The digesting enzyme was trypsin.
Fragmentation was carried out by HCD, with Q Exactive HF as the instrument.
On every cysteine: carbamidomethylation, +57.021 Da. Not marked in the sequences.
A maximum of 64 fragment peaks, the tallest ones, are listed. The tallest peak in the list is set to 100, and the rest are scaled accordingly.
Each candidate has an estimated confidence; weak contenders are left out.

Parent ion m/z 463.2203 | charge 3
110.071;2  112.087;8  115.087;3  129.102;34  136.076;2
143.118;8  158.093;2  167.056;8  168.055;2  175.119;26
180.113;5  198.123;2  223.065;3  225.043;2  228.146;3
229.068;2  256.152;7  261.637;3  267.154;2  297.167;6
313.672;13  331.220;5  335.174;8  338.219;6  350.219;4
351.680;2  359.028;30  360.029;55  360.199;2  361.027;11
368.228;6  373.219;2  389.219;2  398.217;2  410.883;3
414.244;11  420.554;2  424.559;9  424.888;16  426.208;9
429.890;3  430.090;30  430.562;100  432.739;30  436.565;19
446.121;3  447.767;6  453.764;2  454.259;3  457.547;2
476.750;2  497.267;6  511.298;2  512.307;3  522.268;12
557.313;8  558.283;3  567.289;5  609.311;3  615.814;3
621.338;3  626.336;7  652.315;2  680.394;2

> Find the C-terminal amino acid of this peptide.
R, that is, arginine.

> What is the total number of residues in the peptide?
11 residues long.

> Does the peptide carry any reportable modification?
Yes, record phosphorylation on S3.

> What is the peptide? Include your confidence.
RAS[Phospho]ESRVPSYR
Match confidence: confident

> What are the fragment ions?
112.09  imm(R-NH3)
136.08  imm(Y)
158.09  y1-NH3+
175.12  y1+
228.15  b2+
261.64  y4++
297.17  b3-H3PO4+
335.17  b6-H3PO4++
389.22  y6++
426.21  b4-H3PO4+
430.56  p-H3PO4+++
432.74  y7++
457.55  p-NH3+++
476.75  b9-H3PO4++
497.27  y8++
522.27  y4+
558.28  b10-H3PO4++
567.29  y10-H3PO4++
621.34  y5+